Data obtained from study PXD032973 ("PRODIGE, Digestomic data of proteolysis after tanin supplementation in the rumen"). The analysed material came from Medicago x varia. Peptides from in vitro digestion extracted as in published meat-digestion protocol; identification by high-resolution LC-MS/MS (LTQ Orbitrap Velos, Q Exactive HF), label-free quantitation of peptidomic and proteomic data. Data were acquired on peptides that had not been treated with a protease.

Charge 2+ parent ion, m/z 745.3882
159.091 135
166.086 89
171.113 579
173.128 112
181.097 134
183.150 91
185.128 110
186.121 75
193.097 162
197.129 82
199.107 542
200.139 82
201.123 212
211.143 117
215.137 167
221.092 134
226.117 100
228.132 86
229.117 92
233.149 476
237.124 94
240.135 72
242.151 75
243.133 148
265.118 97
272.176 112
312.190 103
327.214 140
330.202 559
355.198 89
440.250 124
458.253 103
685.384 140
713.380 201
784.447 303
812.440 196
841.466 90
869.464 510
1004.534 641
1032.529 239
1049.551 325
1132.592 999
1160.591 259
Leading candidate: LGRMPSAVGYQPTL
Conf.: good, 90%
Elemental formula: C66H108N18O19S; Calculated mass: 1488.7759 Da; Explained intensity: 65%; Bond coverage: 9 of 13; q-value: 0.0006; Precursor neutral mass: 1488.762 Da; Stretches of unproven order: L1-G2, P5-A7, T13-L14
Marked peaks:
159.091 135 unassigned
166.086 89 unassigned
171.113 579 b2
173.128 112 unassigned
181.097 134 unassigned
183.150 91 unassigned
185.128 110 unassigned
186.121 75 unassigned
193.097 162 unassigned
197.129 82 unassigned
199.107 542 unassigned
200.139 82 unassigned
201.123 212 unassigned
211.143 117 unassigned
215.137 167 y2-H2O
221.092 134 unassigned
226.117 100 unassigned
228.132 86 internal AVG
229.117 92 unassigned
233.149 476 y2
237.124 94 unassigned
240.135 72 unassigned
242.151 75 unassigned
243.133 148 unassigned
265.118 97 unassigned
272.176 112 unassigned
312.190 103 y3-H2O
327.214 140 b3
330.202 559 y3
355.198 89 internal PSAV
440.250 124 y4-H2O
458.253 103 b4
685.384 140 a7
713.380 201 b7
784.447 303 a8
812.440 196 b8
841.466 90 a9
869.464 510 b9
1004.534 641 a10
1032.529 239 b10
1049.551 325 unassigned
1132.592 999 a11
1160.591 259 b11